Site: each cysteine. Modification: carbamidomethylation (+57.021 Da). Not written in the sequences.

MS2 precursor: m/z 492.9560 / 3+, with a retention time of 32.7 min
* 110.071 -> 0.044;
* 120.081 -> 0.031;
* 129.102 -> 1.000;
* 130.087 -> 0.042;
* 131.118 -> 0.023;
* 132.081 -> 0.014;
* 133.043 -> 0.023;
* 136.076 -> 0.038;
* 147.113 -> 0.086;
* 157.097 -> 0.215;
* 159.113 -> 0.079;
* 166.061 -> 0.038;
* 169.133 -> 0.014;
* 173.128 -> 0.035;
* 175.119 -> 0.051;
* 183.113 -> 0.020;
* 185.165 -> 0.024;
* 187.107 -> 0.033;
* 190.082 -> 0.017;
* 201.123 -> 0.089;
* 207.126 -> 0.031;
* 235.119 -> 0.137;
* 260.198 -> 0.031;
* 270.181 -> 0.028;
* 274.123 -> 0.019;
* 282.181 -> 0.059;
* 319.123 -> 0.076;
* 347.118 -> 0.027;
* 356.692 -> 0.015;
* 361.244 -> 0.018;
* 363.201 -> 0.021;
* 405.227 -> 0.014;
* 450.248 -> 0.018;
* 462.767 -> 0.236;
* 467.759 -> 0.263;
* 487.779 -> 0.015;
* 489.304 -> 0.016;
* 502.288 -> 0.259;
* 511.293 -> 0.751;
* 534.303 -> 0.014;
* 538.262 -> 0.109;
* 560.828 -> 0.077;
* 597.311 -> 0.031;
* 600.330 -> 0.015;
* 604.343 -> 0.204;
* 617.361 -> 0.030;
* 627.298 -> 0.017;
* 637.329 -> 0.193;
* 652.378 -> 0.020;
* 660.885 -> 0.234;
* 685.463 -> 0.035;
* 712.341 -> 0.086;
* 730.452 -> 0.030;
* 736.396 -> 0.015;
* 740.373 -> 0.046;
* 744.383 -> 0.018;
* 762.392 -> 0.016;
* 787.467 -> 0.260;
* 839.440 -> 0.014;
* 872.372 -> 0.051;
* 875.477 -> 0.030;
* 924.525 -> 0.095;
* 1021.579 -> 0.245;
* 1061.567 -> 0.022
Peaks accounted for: 147.113 is y1 +K, 260.198 is y2 +L, 361.244 is y3 +T, 489.304 is y4 +Q, 617.361 is y5 +Q, 730.452 is y6 +I, 787.467 is y7 +G, 924.525 is y8 +H, 462.767 is y8(2+), 1021.579 is y9 +P, 511.293 is y9(2+), 560.828 is y10(2+) +V, 604.343 is y11(2+) +S, 660.885 is y12(2+) +I, 157.097 is b2 +GV, 270.181 is b3 +I, 130.087 is y1-NH3, 600.330 is y5-NH3, 502.288 is y9-H2O(2+), 652.378 is y12-NH3(2+), 129.102 is a2, 159.113 is int. SV-CO, 173.128 is int. IS-CO, 183.113 is int. IS-H2O, 187.107 is int. SV, 201.123 is int. IS, 207.126 is int. PH-CO, 235.119 is int. PH, 405.227 is int. PHGI, 110.071 is Imm-H
Sequences that fit:
1) GVISVPHGIQQTLK: 99%
Modifications: none; Elemental formula: C66H113N19O19; Monoisotopic mass: 1475.8460 Da; Bond coverage: 12 of 13; Measured neutral mass: 1475.846 Da

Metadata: The analysed material came from Scophthalmus maximus. Sample details: material: liver lipid droplets; time: 48 hours post-injection; treatment: PBS injection (control). The proteins underwent trypsin digestion. Spectra were recorded on Q Exactive HF using HCD fragmentation.